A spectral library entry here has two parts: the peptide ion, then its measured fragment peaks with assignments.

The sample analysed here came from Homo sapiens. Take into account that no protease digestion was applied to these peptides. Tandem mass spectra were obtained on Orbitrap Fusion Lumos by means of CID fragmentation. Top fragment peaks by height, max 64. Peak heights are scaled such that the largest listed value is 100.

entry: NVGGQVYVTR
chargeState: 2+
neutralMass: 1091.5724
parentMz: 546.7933
mz: [151.0819, 178.2599, 182.0813, 183.1123, 186.1237, 214.1187, 216.0975, 229.1179, 235.1437, 263.1391, 269.1121, 276.1663, 314.1707, 345.1547, 345.2244, 363.1659, 368.2162, 375.2355, 400.2297, 409.1848, 423.7326, 431.7048, 438.7421, 446.7297, 456.2202, 458.2393, 465.7770, 474.2292, 476.2502, 482.2832, 489.7721, 494.2242, 514.7701, 528.2563, 528.2937, 528.7631, 529.2107, 529.2955, 563.2830, 565.2984, 615.3206, 616.3235, 627.3105, 637.3665, 651.8025, 666.2854, 728.4101, 729.4100, 735.4265, 748.3623, 779.3674, 809.4171, 822.4485, 824.3236, 829.4049, 862.4019, 863.3960, 875.4736, 876.3581, 876.4744, 879.4682, 910.4584, 911.3534, 927.4969]
intensity: [10, 28, 6, 6, 15, 13, 12, 5, 13, 10, 4, 5, 6, 6, 7, 22, 35, 7, 5, 5, 13, 15, 8, 6, 6, 4, 6, 4, 25, 32, 6, 5, 4, 14, 7, 17, 4, 15, 4, 4, 49, 62, 8, 9, 7, 11, 21, 40, 36, 7, 6, 4, 8, 6, 32, 9, 10, 6, 4, 30, 100, 5, 6, 6]
assignment: [null, null, null, null, "a2", "b2", null, null, null, null, null, "y2", null, null, null, null, null, "y3", null, null, null, null, null, null, "b5", null, null, null, null, null, "y9(2+)", null, null, null, null, null, null, null, null, null, null, null, null, "y5", null, null, null, null, null, null, null, null, "y7", null, null, null, null, null, null, null, "y8", null, null, null]
Estimated probability: 0.99

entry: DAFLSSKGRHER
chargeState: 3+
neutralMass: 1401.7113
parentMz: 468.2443
mz: [132.3578, 143.2344, 151.0859, 156.0768, 157.5659, 159.0760, 175.1189, 178.2617, 210.2549, 233.1648, 289.1182, 327.6751, 334.1393, 339.3398, 363.7190, 375.1571, 400.8866, 402.2455, 406.2229, 410.0615, 415.9422, 421.2097, 422.8987, 429.9016, 430.2368, 435.2398, 441.2205, 443.5579, 446.8137, 447.5605, 449.8238, 450.2224, 450.4032, 450.7983, 450.8784, 453.5641, 453.8991, 456.9072, 458.8328, 459.3042, 478.7538, 485.8337, 486.7688, 516.2134, 535.2966, 599.8300, 602.3149, 608.8293, 633.8451, 674.6298, 795.9525, 826.4462, 957.9474]
intensity: [3, 3, 34, 4, 3, 5, 7, 96, 3, 4, 7, 4, 20, 3, 4, 5, 5, 5, 43, 5, 3, 8, 54, 17, 18, 8, 4, 4, 5, 4, 15, 21, 5, 4, 5, 33, 34, 4, 6, 5, 75, 6, 5, 6, 100, 4, 7, 68, 4, 4, 4, 4, 4]
assignment: [null, null, null, null, null, "a2", "y1", null, null, null, null, "y5(2+)", "b3", null, null, null, null, null, "y10(3+)", null, null, null, null, "y11(3+)", "y11(3+) M+1", "y7(2+)", "y3", null, null, null, null, null, null, null, null, null, null, null, null, null, "y8(2+)", null, null, null, "y9(2+)", "y10-H2O(2+)", null, "y10(2+)", null, null, null, null, null]
Estimated probability: 0.99

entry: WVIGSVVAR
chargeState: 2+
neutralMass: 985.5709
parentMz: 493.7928
mz: [151.0802, 151.0880, 165.0546, 178.2600, 182.0814, 197.1279, 241.1332, 243.1339, 257.0910, 258.1597, 261.1443, 269.1284, 274.1179, 284.1848, 286.1546, 329.9747, 345.2220, 355.1761, 357.1746, 360.2114, 364.6812, 382.7137, 383.7201, 391.7166, 399.2400, 412.6076, 429.2029, 444.2915, 464.3007, 466.3036, 467.7210, 470.7138, 471.1889, 471.7143, 472.1837, 475.7096, 476.1567, 476.2549, 476.2944, 476.6992, 477.2336, 500.2824, 531.3226, 536.8225, 545.8286, 569.8321, 576.8702, 585.3703, 588.3458, 615.3097, 629.2869, 633.8866, 665.3857, 683.4214, 701.4302, 711.3304, 714.3781, 728.3569, 787.3486, 789.3547, 791.3698, 800.4955, 807.3408, 857.3999]
intensity: [6, 6, 2, 25, 12, 4, 16, 15, 4, 33, 10, 2, 5, 2, 40, 5, 8, 2, 4, 4, 4, 2, 5, 6, 13, 2, 16, 4, 17, 4, 8, 3, 5, 5, 2, 31, 4, 4, 8, 9, 2, 13, 7, 4, 66, 9, 2, 2, 36, 8, 7, 2, 4, 5, 100, 6, 12, 31, 7, 6, 4, 4, 5, 34]
assignment: [null, null, null, null, null, null, null, null, null, "a2", null, null, null, null, "b2", null, "y3", null, null, null, null, null, null, null, "b3", null, null, "y4", null, null, null, null, null, null, null, null, null, null, null, null, null, null, "y5", null, null, null, null, null, "y6", null, null, null, null, "y7-H2O", "y7", null, null, null, null, null, null, "y8", null, null]
Estimated probability: 0.99

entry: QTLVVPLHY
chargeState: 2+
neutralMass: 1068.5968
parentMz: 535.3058
mz: [151.0832, 178.2615, 182.0811, 212.1030, 230.1131, 239.1025, 262.1505, 267.1334, 281.0511, 299.0613, 301.1290, 307.1765, 308.1609, 319.1397, 325.1866, 348.2026, 352.1863, 375.2347, 396.2610, 397.2437, 401.2340, 407.2279, 416.2082, 421.7656, 424.2551, 425.2383, 429.7447, 435.7629, 442.2079, 442.2645, 444.7212, 444.7683, 452.2037, 476.7820, 485.7875, 490.2779, 495.3294, 496.3113, 503.1086, 504.7462, 506.2967, 511.2652, 517.2485, 517.2952, 518.2892, 529.2766, 558.2313, 571.2604, 588.3093, 628.3452, 630.2750, 709.4274, 711.4171, 718.3304, 727.4135, 733.4606, 735.3788, 756.4379, 802.3500, 831.4146, 840.4972, 854.4124, 888.4365, 903.3987]
intensity: [7, 16, 10, 8, 7, 20, 6, 4, 6, 4, 7, 4, 4, 34, 7, 12, 5, 6, 6, 21, 5, 4, 4, 10, 36, 100, 5, 49, 12, 7, 10, 11, 6, 6, 19, 4, 9, 19, 7, 5, 9, 25, 6, 32, 5, 99, 8, 4, 5, 85, 4, 4, 4, 12, 24, 30, 5, 4, 6, 43, 25, 4, 24, 10]
assignment: [null, null, "y1", "b2-H2O", "b2", null, null, null, null, null, "y2-H2O", null, null, "y2", "b3-H2O", "PLH internal", null, null, null, null, null, null, null, null, "b4-H2O", "b4-NH3", null, "b8-H2O(2+)", null, "b4", null, "b8(2+)", null, null, null, null, null, null, null, null, null, "y4-H2O", null, null, null, "y4", null, null, null, "y5", null, null, null, null, "y6", "b7-H2O", null, null, null, null, "y7", null, null, null]
Estimated probability: 0.99